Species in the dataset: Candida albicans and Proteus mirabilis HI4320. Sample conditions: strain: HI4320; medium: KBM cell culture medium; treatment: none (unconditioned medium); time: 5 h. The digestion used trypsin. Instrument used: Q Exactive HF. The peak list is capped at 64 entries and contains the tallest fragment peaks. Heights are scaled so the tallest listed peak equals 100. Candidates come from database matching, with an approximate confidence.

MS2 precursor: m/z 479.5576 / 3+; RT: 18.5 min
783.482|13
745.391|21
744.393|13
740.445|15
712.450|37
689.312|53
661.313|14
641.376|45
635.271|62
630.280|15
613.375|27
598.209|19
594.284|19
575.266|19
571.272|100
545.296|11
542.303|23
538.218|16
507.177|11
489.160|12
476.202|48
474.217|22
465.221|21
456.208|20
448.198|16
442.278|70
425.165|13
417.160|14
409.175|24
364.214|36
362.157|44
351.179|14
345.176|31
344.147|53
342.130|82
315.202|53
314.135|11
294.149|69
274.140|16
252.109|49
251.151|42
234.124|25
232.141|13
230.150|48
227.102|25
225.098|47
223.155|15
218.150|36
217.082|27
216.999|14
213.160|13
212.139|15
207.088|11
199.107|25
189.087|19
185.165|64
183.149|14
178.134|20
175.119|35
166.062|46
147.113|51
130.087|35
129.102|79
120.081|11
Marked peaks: 129.102 [y1-H2O], 130.087 [y1-NH3], 147.113 [y1], 207.088 [b2-H2O], 225.098 [b2], 230.150 [y2-CH4SO], 294.149 [y2], 342.130 [internal PED], 344.147 [b3-H2O], 345.176 [y3-CH4SO], 351.179 [internal HNV], 362.157 [b3], 409.175 [y3], 474.217 [y4-CH4SO], 476.202 [b4], 538.218 [y4], 571.272 [y5-CH4SO], 575.266 [b5], 635.271 [y5], 661.313 [a7], 689.312 [b7]
Peptide: SHHNVGGLPEDM[+15.9949]K
Reliability: 99%
Next best: none
Formula: C59H93N19O21S
Bonds covered: 10 of 12
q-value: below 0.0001
Protein match: GMP synthase [glutamine-hydrolyzing] (guaA, B4EY59)
Residues: 357-369
Organism: Proteus mirabilis